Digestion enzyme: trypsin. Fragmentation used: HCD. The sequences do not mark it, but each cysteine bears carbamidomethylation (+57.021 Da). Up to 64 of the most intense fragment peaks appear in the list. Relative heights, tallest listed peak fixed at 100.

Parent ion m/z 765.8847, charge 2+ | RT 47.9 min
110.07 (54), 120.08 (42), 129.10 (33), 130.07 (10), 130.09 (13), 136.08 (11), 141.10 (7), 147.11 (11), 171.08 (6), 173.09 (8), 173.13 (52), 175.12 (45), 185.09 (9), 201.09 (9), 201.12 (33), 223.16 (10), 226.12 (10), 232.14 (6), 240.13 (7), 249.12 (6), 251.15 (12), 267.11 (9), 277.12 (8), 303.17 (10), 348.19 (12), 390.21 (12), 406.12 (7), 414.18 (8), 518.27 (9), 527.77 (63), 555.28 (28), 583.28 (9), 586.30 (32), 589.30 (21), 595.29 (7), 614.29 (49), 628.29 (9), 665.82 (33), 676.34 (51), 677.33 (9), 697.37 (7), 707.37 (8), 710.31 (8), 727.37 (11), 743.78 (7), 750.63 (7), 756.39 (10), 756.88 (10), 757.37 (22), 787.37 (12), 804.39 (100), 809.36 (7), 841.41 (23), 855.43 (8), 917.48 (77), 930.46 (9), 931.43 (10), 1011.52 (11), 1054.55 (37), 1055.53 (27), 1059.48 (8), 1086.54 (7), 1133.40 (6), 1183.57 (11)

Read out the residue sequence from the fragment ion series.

Since the precursor at m/z 765.8847 has charge 2+, its neutral mass is 1529.755 Da.

For the y series, read from the C-terminus and start from water plus a proton (19.018):
y1 175.12: +156.10 = R
y2 303.17: +128.05 = Q
y3 390.21: +87.04 = S
y4 518.27: +128.06 = Q
y5 589.30: +71.03 = A
y6 676.34: +87.04 = S
y7 804.39: +128.05 = Q
y8 917.48: +113.09 = L/I
y9 1054.55: +137.07 = H
Intact peptide (MH+) less the final y ion: 476.21 = unidentified residues

b series | from N-terminus | start H+ (1.007):
b2 201.12: +200.11 = a mass that would fit L/I + S, or T + V
b3 348.19: +147.07 = F
b5 614.29: +266.10 = a mass that would fit E + H
b6 727.37: +113.08 = L/I
b7 855.43: +128.06 = Q

The complement of y 1054.55 lies 129.03 from b 348.19: perhaps E

Combined: {200.11}F{129.03}HLQSAQSQR. These steps give only the mass of each gap. L is written for L/I.

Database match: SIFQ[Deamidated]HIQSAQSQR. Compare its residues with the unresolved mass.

200.11 Da is SI, whose residues add up to 200.116.
129.03 Da is Q[Deamidated], whose residues add up to 129.043.
The peptide's calculated mass is 1529.759 Da.

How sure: 99%
Labelled peaks:
110.07 → Imm-H
120.08 → Imm-F
173.13 → a2
175.12 → y1
201.12 → b2
223.16 → internal-HI-CO
249.12 → internal-FQ[Deamidated]-CO
251.15 → internal-HI
267.11 → internal-Q[Deamidated]H
277.12 → internal-FQ[Deamidated]
303.17 → y2
348.19 → b3
390.21 → y3
414.18 → internal-FQ[Deamidated]H
518.27 → y4
527.77 → y9^2+
583.28 → y10-H2O^2+
586.30 → a5
589.30 → y5
614.29 → b5
665.82 → y11^2+
676.34 → y6
727.37 → b6
756.88 → precursor-H2O^2+
757.37 → precursor-NH3^2+
787.37 → y7-NH3
804.39 → y7
855.43 → b7
917.48 → y8
1054.55 → y9
1183.57 → y10